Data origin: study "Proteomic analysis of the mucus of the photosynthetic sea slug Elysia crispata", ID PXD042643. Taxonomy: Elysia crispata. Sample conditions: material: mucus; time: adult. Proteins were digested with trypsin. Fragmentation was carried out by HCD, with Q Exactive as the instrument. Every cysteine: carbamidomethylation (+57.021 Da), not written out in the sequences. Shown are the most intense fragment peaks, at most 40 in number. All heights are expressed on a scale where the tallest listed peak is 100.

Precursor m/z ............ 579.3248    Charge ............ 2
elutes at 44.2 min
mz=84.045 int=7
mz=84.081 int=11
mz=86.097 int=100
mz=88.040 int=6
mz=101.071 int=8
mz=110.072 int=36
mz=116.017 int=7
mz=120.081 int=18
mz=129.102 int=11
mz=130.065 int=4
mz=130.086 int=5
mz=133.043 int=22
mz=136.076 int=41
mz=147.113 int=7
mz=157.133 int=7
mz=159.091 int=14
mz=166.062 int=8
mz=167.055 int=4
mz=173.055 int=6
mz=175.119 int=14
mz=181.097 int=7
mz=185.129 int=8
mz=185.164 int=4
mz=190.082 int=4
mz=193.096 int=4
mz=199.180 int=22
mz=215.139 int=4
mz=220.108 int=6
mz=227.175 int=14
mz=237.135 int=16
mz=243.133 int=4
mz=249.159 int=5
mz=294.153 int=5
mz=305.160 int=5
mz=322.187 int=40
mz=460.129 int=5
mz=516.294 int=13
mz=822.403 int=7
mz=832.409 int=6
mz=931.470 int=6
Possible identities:
#1 ILVNDDDILK	0.90
Molecular formula: C51H88N12O18
Mass error: +0.9 ppm
Explained intensity: 37%
Cleavages seen: 3 of 9
Taxon: Elysia crispata
Observed mass: 1156.635 Da
Order taken from the database: N4-L9
Peaks accounted for: 86.097 [L/I immonium], 199.180 [a2], 227.175 [b2], 129.102 [y1-H2O], 84.081 [K-NH3 immonium], 147.113 [y1], 88.040 [D immonium], 832.409 [y7], 931.470 [y8], 460.129 [internal NDDD], 130.086 [y1-NH3]